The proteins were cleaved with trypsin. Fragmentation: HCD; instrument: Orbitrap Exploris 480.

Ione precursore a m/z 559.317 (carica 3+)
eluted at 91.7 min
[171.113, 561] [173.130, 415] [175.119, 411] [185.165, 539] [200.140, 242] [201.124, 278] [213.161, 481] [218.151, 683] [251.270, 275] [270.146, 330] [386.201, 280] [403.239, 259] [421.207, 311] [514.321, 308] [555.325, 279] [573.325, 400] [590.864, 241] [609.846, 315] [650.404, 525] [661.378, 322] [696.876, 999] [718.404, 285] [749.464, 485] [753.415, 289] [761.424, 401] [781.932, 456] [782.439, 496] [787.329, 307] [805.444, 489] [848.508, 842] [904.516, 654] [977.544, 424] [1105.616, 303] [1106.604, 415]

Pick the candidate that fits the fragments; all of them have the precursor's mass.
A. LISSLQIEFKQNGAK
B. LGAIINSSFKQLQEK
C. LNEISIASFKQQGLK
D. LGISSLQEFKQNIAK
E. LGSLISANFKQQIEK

Candidate D: LGISSLQEFKQNIAK.

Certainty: very strong
Matched peaks: 218.151: y2 +AK; 573.325: y5 +QNI; 848.508: y7 +FK; 977.544: y8 +E; 1105.616: y9 +Q; 609.846: y10^2 +L; 696.876: y12^2 +SS; 753.415: y13^2 +I; 781.932: y14^2 +G; 171.113: b2 +LG; 200.140: y2-18; 201.124: y2-17; 782.439: y14^2 isotope